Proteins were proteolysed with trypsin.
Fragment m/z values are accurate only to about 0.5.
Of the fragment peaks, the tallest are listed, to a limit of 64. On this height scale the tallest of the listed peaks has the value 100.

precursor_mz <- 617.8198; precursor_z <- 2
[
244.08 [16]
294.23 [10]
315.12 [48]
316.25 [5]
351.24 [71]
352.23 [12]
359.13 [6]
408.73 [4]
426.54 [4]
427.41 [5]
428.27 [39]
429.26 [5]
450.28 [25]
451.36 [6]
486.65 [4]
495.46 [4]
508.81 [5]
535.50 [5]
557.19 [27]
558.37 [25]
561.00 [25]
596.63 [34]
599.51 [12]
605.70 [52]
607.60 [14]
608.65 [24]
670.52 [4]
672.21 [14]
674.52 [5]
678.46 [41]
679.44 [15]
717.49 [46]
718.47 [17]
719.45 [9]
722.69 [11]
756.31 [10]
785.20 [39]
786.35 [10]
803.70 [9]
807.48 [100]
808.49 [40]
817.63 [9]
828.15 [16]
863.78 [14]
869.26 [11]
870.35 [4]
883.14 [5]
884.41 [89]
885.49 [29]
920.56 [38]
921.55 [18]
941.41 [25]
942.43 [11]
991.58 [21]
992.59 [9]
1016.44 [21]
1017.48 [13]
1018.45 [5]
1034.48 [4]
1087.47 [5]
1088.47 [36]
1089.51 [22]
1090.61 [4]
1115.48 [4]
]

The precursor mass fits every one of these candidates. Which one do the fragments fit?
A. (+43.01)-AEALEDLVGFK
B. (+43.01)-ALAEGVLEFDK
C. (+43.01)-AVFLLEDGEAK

A

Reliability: strong
Fragment matches:
294.23,y2
351.24,y3
450.28,y4
678.46,y6
807.48,y7
920.56,y8
991.58,y9
561.00,y10(2+)
244.08,b2
315.12,b3
428.27,b4
557.19,b5
672.21,b6
884.41,b8
941.41,b9
1088.47,b10
608.65,parent-H2O(2+)
352.23,y3 13C
429.26,b4 13C
451.36,y4 13C
679.44,y6 13C
808.49,y7 13C
885.49,b8 13C
921.55,y8 13C
942.43,b9 13C
992.59,y9 13C
1089.51,b10 13C